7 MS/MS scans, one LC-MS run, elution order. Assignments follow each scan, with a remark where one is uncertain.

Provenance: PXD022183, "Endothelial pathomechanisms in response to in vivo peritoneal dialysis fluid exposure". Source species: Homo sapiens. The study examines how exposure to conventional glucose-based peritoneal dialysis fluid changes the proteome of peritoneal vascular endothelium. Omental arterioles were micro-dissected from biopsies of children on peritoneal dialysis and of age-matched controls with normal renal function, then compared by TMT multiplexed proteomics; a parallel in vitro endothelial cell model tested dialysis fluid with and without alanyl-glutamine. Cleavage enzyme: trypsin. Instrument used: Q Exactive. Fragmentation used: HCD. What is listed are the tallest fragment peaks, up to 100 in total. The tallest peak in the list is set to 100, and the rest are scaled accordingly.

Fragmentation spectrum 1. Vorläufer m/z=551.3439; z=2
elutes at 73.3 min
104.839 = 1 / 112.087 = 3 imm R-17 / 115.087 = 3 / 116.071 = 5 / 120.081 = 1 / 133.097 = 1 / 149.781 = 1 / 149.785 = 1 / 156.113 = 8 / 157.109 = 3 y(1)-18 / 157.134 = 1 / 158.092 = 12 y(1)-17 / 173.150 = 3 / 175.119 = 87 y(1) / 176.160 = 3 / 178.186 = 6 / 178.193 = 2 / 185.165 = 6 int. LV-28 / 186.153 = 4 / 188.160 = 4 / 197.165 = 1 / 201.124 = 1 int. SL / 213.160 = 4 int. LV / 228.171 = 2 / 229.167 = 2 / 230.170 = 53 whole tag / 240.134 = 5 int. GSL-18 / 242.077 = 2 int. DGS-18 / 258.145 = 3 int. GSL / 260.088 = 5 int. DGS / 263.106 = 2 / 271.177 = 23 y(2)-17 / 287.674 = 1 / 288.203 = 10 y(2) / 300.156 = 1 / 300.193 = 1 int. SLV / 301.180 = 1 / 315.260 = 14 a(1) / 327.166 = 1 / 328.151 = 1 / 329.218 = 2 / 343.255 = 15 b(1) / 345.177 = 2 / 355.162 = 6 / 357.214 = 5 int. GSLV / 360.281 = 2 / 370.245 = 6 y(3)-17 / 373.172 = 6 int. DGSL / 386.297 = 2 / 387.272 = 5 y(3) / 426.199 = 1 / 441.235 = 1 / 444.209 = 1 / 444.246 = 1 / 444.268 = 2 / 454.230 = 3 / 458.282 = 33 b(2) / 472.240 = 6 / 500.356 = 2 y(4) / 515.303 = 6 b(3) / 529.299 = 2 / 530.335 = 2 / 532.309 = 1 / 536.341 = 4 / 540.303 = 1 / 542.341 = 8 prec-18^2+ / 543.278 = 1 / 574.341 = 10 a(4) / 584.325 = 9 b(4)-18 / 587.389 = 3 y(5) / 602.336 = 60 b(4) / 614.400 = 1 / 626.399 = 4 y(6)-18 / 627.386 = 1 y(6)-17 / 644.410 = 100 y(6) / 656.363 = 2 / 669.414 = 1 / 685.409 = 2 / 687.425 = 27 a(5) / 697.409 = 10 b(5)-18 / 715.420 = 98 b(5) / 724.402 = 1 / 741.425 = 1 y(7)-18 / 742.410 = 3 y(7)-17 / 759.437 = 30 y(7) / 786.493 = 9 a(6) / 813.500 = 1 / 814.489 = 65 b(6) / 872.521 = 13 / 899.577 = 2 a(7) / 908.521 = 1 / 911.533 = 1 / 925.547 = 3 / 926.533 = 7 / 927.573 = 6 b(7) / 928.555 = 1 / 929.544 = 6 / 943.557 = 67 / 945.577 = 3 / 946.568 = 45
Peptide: (tmt)-IDGSLVIR [99%]
Calculated monoisotopic mass: 1100.6756 Da
Bonds covered: 7 of 7
Species: Homo sapiens
Measured neutral mass: 1100.673 Da
Residues whose order the peaks leave open: none

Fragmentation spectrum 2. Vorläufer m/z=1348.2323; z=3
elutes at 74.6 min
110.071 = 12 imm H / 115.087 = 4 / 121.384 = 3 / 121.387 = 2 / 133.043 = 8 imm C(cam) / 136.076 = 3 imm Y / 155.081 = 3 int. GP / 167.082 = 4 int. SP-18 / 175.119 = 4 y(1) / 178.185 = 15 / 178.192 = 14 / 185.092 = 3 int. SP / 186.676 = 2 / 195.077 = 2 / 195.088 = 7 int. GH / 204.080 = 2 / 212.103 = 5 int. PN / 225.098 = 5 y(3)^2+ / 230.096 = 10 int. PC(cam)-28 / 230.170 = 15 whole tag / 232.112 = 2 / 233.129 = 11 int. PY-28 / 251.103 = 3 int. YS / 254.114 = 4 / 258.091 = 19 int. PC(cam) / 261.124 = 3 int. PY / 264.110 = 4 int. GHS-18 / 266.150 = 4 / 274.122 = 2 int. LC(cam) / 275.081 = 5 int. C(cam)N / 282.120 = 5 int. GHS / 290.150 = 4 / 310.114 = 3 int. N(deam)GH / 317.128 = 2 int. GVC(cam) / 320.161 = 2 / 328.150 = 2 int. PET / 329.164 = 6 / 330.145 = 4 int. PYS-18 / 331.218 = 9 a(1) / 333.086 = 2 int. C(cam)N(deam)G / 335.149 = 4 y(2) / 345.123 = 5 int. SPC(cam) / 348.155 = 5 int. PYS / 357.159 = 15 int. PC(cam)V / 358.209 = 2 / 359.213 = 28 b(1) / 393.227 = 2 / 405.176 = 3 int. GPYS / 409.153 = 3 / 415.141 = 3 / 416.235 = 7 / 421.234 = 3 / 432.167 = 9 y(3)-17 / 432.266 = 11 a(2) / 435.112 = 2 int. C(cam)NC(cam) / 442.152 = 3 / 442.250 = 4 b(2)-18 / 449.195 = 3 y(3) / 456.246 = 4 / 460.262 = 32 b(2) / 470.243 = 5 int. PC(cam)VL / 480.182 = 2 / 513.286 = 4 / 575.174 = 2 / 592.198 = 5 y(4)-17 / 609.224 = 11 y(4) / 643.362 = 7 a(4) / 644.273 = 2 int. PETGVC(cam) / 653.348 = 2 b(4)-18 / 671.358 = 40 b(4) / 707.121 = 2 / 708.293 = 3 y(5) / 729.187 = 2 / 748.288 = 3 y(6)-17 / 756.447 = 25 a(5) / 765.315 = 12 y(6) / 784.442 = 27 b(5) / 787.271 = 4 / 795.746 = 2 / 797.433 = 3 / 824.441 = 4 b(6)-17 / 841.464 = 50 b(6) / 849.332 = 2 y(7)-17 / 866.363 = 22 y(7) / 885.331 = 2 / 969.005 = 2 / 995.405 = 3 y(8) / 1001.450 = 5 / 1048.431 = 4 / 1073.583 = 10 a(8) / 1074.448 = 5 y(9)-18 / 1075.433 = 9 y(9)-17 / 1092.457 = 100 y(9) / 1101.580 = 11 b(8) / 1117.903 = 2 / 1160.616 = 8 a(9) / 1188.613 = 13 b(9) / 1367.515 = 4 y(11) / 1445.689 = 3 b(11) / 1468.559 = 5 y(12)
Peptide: (tmt)-ETPNLGPYSPC(cam)VLC(cam)AC(cam)N(deam)GHSETC(cam)DPETGVC(cam)NC(cam)R with an M+1 precursor [90%]
Calculated monoisotopic mass: 4040.6729 Da
Bonds covered: 19 of 32
Species: Homo sapiens
Measured neutral mass: 4041.675 Da (M+1 peak)
Residues whose order the peaks leave open: P3-N4, P7-Y8, P10-C11, V12-E21, C23-D24

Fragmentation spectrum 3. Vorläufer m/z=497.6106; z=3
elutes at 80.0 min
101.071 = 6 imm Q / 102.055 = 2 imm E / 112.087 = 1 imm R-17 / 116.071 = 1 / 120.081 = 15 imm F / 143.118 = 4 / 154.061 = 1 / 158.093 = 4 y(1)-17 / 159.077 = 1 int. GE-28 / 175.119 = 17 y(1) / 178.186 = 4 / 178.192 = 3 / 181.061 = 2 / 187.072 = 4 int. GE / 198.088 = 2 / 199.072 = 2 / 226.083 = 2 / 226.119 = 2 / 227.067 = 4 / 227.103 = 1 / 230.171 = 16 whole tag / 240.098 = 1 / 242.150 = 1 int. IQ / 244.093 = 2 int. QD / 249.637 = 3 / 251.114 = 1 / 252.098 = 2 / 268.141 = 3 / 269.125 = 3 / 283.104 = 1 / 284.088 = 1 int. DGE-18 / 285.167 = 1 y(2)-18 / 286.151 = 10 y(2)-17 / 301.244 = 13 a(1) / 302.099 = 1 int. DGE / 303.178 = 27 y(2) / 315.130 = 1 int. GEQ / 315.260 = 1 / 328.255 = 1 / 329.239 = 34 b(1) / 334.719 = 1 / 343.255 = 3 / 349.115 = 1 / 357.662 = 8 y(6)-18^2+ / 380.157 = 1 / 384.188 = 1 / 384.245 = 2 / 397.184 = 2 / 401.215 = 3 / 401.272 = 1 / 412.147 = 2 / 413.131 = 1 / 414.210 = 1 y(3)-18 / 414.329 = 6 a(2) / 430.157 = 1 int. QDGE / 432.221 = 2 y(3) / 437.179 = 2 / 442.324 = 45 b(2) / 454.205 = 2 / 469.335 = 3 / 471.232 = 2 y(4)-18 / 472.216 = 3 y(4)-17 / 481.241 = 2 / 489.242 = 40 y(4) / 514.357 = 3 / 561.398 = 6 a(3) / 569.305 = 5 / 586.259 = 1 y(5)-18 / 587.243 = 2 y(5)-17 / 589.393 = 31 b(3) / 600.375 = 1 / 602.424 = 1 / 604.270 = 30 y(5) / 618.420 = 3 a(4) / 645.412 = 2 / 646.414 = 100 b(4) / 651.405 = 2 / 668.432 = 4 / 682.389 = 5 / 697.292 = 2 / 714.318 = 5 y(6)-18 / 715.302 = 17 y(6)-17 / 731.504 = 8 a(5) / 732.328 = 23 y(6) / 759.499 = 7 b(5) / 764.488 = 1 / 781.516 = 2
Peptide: (tmt)-VIFGIQDGEQR [99%]
Calculated monoisotopic mass: 1489.8092 Da
Bonds covered: 10 of 10
Species: Homo sapiens
Measured neutral mass: 1489.810 Da
Cleavage: one end was not made by the enzyme
Residues whose order the peaks leave open: none

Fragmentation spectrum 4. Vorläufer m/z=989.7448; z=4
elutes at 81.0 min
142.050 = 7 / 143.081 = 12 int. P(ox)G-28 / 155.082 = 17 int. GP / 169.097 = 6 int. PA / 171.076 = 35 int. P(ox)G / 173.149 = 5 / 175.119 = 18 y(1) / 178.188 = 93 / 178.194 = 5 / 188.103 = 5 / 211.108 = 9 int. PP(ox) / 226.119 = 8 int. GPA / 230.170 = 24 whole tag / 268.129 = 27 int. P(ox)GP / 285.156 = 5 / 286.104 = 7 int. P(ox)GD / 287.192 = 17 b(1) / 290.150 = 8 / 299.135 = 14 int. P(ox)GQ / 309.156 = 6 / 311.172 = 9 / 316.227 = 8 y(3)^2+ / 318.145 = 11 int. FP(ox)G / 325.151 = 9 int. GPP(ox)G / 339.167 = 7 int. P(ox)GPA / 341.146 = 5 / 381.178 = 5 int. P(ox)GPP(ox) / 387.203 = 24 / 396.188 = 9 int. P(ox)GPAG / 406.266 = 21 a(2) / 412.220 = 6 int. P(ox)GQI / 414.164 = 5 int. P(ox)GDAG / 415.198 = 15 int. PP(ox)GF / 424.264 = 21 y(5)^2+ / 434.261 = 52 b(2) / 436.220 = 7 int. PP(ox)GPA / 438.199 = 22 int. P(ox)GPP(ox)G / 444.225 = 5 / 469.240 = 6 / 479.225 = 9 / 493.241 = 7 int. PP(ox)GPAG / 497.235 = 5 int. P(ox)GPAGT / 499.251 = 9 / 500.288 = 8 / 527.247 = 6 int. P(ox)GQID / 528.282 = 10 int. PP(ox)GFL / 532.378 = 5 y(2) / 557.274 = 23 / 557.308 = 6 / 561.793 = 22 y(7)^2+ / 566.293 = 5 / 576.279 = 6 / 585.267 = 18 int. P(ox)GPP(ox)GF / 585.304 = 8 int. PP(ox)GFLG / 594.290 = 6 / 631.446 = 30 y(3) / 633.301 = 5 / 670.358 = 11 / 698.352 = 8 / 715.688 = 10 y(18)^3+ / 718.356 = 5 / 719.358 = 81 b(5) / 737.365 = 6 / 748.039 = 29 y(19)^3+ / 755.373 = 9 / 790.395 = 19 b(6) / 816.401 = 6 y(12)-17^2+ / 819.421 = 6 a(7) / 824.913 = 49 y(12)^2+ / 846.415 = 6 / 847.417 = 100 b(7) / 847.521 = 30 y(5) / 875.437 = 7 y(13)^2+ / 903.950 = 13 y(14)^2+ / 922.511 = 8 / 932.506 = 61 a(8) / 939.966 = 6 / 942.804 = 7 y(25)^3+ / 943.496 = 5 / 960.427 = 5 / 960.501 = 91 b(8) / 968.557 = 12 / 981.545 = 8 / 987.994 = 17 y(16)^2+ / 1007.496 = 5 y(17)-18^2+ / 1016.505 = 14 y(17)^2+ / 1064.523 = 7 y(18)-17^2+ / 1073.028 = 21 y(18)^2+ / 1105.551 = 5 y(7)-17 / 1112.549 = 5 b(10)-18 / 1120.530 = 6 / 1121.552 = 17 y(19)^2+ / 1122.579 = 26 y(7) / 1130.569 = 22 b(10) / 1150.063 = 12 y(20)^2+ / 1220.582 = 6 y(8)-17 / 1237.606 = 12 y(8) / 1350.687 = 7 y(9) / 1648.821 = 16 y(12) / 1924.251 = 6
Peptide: (tmt)-GFP(ox)GDAGLP(ox)GPP(ox)GFLGPP(ox)GPAGTP(ox)GQIDC(cam)DTDVK(tmt)R [70%]
Measured neutral mass: 3954.950 Da

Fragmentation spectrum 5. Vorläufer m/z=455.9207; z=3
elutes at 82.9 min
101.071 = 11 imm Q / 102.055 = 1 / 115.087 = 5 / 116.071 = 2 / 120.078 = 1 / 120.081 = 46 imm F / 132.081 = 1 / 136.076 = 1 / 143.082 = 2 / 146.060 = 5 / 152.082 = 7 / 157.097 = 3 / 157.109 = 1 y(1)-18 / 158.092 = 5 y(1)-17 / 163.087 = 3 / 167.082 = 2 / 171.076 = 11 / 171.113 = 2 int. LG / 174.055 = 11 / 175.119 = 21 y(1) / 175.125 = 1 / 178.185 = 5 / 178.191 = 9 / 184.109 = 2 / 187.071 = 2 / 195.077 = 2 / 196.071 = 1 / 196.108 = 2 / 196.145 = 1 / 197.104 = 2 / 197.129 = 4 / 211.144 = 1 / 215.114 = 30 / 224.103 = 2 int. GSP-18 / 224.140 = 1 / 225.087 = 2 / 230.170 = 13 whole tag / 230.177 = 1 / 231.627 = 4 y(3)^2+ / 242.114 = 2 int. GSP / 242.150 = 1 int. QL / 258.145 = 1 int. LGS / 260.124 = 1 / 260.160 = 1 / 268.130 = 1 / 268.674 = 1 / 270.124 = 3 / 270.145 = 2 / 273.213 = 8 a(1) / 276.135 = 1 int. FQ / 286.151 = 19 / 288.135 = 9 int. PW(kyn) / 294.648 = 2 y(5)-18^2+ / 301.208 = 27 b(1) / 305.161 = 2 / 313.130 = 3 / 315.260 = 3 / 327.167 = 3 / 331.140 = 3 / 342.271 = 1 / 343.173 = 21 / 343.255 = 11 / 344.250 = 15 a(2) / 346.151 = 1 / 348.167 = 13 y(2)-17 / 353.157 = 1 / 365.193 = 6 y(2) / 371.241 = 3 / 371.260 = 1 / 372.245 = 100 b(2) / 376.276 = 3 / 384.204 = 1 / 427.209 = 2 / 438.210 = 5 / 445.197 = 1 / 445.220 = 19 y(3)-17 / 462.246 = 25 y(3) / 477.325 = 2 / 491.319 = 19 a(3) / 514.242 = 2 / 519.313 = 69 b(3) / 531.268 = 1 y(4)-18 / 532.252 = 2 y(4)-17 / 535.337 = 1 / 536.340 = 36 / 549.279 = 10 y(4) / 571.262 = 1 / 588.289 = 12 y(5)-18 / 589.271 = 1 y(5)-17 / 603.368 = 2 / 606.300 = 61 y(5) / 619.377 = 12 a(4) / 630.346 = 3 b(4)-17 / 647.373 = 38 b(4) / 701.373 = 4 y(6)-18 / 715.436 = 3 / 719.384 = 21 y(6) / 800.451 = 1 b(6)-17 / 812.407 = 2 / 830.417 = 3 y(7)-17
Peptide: (tmt)-AAFQLGSPW(kyn)R [90%]
Calculated monoisotopic mass: 1364.7404 Da
Bonds covered: 9 of 9
Species: Homo sapiens
Measured neutral mass: 1364.740 Da
Residues whose order the peaks leave open: none

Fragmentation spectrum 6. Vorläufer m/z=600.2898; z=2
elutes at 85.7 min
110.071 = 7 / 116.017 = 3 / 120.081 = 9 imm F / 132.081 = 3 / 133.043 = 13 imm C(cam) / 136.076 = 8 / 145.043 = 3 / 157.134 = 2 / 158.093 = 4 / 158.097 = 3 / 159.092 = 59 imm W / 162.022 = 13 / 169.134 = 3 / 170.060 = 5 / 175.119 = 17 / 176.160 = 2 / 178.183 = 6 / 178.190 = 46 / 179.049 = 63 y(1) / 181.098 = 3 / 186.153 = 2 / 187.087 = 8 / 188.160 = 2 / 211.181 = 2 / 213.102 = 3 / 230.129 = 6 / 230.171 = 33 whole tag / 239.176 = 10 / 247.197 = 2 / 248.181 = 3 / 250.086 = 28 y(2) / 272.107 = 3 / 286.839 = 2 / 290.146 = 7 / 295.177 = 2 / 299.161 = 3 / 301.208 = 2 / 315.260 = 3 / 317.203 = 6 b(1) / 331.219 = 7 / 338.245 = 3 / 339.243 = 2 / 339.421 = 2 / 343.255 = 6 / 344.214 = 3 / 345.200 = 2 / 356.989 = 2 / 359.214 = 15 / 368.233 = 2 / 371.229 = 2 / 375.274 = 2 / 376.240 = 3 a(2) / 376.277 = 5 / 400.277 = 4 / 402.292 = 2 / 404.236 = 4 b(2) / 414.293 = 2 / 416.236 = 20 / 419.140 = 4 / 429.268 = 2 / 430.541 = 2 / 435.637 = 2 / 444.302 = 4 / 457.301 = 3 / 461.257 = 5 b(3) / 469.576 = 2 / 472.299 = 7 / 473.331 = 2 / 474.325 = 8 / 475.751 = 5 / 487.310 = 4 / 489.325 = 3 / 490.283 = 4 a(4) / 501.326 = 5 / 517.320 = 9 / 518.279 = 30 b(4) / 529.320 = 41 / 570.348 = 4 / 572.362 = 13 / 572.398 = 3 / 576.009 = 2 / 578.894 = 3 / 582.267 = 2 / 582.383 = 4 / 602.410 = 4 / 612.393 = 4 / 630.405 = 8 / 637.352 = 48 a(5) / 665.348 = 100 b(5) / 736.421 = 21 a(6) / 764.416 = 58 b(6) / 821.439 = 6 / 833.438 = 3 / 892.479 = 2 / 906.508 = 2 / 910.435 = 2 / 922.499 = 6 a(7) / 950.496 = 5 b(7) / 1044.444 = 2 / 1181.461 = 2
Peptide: (tmt)-SSGGFVWAC(cam) [99%]
Calculated monoisotopic mass: 1198.5644 Da
Bonds covered: 8 of 8
Species: Homo sapiens
Measured neutral mass: 1198.565 Da
Cleavage: one end was not made by the enzyme
Residues whose order the peaks leave open: none

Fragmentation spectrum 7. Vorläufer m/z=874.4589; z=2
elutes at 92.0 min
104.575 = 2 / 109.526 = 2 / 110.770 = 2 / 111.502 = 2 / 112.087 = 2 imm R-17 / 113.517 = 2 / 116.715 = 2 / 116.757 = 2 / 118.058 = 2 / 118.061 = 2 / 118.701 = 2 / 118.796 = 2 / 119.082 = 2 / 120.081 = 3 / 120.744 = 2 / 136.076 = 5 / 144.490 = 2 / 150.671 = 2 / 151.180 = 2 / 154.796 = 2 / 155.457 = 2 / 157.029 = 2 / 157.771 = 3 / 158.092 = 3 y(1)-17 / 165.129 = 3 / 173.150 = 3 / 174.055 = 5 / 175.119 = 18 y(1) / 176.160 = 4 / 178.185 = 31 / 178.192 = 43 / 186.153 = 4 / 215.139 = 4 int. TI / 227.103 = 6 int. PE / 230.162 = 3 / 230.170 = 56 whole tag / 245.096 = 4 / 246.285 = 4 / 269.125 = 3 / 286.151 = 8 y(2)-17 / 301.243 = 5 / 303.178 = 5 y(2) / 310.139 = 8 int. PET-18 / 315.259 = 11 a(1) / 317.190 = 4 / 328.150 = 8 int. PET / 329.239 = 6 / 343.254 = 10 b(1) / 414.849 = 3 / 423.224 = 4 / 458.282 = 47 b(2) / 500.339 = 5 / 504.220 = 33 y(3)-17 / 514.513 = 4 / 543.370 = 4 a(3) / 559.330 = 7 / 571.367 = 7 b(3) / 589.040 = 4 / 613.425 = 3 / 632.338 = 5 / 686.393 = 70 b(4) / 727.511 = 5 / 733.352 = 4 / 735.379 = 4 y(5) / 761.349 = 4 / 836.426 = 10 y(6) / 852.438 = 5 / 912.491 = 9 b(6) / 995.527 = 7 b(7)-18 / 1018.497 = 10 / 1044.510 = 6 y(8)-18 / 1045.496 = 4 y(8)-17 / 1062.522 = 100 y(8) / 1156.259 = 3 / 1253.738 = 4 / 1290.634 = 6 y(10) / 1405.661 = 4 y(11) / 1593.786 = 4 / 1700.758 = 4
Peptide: (tmt)-LDIDPETITW(diox)QR [90%]
Calculated monoisotopic mass: 1746.8991 Da
Bonds covered: 8 of 11
Species: Homo sapiens
Measured neutral mass: 1746.903 Da
Residues whose order the peaks leave open: P5-E6, I8-W10